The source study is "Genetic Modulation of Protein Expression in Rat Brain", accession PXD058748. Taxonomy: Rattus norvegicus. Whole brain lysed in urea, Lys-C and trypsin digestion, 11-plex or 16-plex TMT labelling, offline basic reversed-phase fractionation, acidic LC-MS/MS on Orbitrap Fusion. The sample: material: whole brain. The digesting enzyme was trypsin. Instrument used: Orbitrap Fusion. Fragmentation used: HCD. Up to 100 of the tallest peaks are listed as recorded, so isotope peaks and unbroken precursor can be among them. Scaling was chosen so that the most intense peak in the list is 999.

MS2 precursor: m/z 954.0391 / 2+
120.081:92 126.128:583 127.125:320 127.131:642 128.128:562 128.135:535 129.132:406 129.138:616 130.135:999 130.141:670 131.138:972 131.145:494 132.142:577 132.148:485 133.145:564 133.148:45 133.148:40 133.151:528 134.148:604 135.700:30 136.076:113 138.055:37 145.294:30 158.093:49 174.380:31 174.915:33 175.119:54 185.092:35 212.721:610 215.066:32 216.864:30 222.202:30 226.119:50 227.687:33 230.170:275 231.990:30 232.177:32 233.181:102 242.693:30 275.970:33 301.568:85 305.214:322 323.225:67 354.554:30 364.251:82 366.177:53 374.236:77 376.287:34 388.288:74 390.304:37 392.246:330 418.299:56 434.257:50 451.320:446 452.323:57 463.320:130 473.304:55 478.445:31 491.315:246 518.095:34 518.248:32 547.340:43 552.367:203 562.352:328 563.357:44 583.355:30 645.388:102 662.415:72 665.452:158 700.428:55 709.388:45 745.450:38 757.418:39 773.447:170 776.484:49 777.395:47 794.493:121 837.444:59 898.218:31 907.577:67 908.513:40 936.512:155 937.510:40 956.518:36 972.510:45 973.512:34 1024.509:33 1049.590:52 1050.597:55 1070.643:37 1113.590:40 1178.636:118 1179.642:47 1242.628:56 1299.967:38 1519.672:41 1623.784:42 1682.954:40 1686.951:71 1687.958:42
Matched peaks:
ion	m/z
reporter	130.135
reporter	131.138
reporter	130.141
reporter	127.131
reporter	129.138
reporter	134.148
reporter	126.128
reporter	132.142
reporter	133.145
reporter	128.128
reporter	128.135
reporter	133.151
reporter	131.145
reporter	132.148
y(1)	451.320
reporter	129.132
b(1)	392.246
b(3)	562.352
whole tag	305.214
reporter	127.125
b(2)	491.315
y(2)	552.367
b(5)-64	773.447
y(3)	665.452
b(6)-64	936.512
a(2)	463.320
y(4)	794.493
b(8)-64	1178.636
imm. Y	136.076
b(4)-64	645.388
a(1)	364.251
y(5)	907.577
b(5)	837.444
y(1) 13C	452.323
b(8)	1242.628
b(2)-18	473.304
b(7)-64 13C	1050.597
b(7)-64	1049.590
y(4)-18	776.484
b(8)-64 13C	1179.642
b(4)	709.388
reporter	133.148
b(3) 13C	563.357
reporter	133.148
b(6)-64 13C	937.510
b(7)	1113.590
y(6)	1070.643
Assignment: (+304.21)-SVAM(+15.99)QYLELTK(+304.21) (prob. 99%)
Elemental formula: C73[13C]14H145N15[15N]4O25S
Monoisotopic mass: 1906.0731 Da
Intensity explained: 81%
Protein match: von Willebrand factor A domain-containing protein 8 (Vwa8, A0A0G2K3W1)
Taxon: Rattus norvegicus
Precursor neutral mass: 1906.064 Da